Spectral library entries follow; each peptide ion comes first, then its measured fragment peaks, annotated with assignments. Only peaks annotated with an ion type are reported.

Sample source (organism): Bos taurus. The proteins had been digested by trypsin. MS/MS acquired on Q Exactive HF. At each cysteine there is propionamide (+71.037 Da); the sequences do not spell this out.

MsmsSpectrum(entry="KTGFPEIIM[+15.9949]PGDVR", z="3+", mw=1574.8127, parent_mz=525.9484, peaks=[(120.081, 29, "Imm-F"), (175.119, 24, "y1"), (272.148, 16, "y5^2"), (274.188, 91, "y2"), (340.186, 13, "internal PEI"), (434.236, 14, "b4"), (446.233, 13, "y4"), (543.288, 100, "y5"), (626.328, 17, "y6-CH4SO"), (660.336, 29, "b6"), (690.319, 22, "y6"), (773.420, 41, "b7")])
ID confidence: 0.90